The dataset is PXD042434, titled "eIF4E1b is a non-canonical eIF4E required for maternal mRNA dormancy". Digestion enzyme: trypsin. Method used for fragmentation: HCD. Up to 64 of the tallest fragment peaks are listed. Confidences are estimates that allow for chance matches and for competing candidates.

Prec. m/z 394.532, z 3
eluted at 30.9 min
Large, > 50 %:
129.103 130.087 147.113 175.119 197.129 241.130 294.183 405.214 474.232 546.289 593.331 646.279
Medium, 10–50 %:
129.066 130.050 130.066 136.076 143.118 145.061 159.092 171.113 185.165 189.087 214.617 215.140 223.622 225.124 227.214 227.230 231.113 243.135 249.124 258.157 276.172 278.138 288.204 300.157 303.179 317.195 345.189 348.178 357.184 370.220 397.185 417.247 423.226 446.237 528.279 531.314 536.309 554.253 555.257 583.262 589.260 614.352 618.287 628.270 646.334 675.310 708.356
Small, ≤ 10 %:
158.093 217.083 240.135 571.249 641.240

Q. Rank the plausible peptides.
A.
- TRSEN[Deamidated]GLEFK (very strong)

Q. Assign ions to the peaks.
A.
  405.214 y3-18
  147.113 y1
  294.183 y2
  129.103 y1-18
  646.279 b6
  474.232 b4
  130.087 y1-17
  593.331 y5
  241.130 b2-17
  446.237 a4
  215.140 int(LE-28)
  258.157 b2
  423.226 y3
  143.118 int(GL-28)
  345.189 b3
  589.260 b5
  171.113 int(GL)
  618.287 a6
  708.356 y6
  536.309 y4
  243.135 int(LE)
  628.270 b6-18
  189.087 int(SE-28)
  225.124 int(LE-18)
  276.172 y2-18
  300.157 int(GLE)
  317.195 a3
  217.083 int(SE)
  571.249 b5-18

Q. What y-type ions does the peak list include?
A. y1, y2, y3, y4, y5 and y6.

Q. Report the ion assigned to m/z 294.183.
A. That's y2 at m/z 294.183, in other words the last 2 residues (FK), charge 1+.